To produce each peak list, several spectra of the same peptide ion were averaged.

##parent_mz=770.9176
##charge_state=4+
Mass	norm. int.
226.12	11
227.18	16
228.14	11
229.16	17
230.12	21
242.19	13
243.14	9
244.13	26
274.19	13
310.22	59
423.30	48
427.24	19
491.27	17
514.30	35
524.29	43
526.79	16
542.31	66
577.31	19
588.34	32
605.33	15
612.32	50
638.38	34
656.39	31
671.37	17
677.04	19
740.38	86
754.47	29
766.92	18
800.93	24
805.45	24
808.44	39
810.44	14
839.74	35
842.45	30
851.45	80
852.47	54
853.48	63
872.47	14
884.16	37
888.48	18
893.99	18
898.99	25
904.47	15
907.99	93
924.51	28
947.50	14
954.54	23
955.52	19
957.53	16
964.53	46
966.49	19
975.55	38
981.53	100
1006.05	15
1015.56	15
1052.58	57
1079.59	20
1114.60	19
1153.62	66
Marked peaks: y2 at 274.19 | y5 at 612.32 | y6 at 740.38 | y7++ at 427.24 | y8 at 924.51 | y9 at 981.53 | y9++ at 491.27 | y10++ at 526.79 | y11 at 1153.62 | y11++ at 577.31 | b2 at 242.19 | b8 at 888.48 | b15++ at 800.93 | b16++ at 851.45 | b17++ at 907.99 | b18++ at 964.53 | b19+++ at 677.04 | b22++ at 1114.60 | b16-H2O++ at 842.45 | b17-H2O++ at 898.99 | b19-H2O++ at 1006.05 | int LI at 227.18 | int TAG at 230.12 | int LE at 243.14
Hits:
1. KLEFLAADALREGADTLITAGAIQSNHVR 0.90
PTMs: none
Formula: C134H222N40O43
Monoisotopic mass: 3079.6414 Da
Share of listed intensity explained: 45%
Cleavages seen: 13 of 28
Source protein: D-cysteine desulfhydrase (dcyD, P76316)
Position in protein: 54-82
Taxon: Escherichia coli
Order not shown by the fragments: K1-L2, E3-D8, A9-D15, S25-H27, V28-R29

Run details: The biological material was derived from Escherichia coli. For these spectra the fragmentation method was HCD.